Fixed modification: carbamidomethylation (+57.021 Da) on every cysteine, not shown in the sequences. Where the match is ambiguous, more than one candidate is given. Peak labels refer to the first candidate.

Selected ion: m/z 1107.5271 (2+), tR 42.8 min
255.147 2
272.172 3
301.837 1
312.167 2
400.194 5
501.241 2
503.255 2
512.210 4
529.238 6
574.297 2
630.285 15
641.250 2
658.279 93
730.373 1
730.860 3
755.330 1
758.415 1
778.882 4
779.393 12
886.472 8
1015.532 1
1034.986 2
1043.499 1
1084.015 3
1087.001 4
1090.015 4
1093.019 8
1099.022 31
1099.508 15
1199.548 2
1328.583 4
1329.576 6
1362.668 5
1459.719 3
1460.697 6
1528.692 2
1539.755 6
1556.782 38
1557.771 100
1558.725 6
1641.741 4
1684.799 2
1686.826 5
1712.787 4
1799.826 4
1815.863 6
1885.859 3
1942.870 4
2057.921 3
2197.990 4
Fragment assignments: b5 at 658.279 | y15 at 1556.782 | precursor-17^2+ at 1099.022 | a5 at 630.285 | y9 at 886.472 | b4 at 529.238 | b11 isotope at 1329.576 | y15-17 at 1539.755 | b3 at 400.194 | y13 at 1362.668 | b11 at 1328.583 | b4-17 at 512.210 | y15^2+ at 778.882 | b18 at 1942.870 | y14 at 1459.719 | b17 at 1885.859 | y2 at 272.172 | y6 at 574.297 | y3-17 at 312.167 | b5-17 at 641.250 | b10 at 1199.548 | y2-17 at 255.147 | a4 at 501.241 | y5 at 503.255 | b6 at 755.330 | y8 at 758.415 | y10 at 1015.532 | y14^2+ at 730.373
Rank 1: (+42.01)-SNREEPPPSYEQAIASSGPR (very strong)
Modifications: acetylation on the N-terminus
Molecular formula: C93H144N28O35
Monoisotopic mass: 2213.0349 Da
Intensity explained: 56%
Bond coverage: 12 of 19
Source protein: WW domain-containing protein (SMACR_09242, A0A8S8ZJK6)

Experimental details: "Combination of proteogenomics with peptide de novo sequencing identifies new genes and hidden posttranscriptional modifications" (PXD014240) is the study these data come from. The sample was prepared from Sordaria macrospora. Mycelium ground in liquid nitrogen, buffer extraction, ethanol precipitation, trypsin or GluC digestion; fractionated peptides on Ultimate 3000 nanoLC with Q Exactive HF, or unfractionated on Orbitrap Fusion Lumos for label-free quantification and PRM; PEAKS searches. Experimental condition: strain: R19027 (wild type); genotype: wild type; genome: PRJNA391581; material: mycelium; time: 7 days; medium: BMM liquid medium; method: trypsin digestion, pH 8. The digestion used trypsin.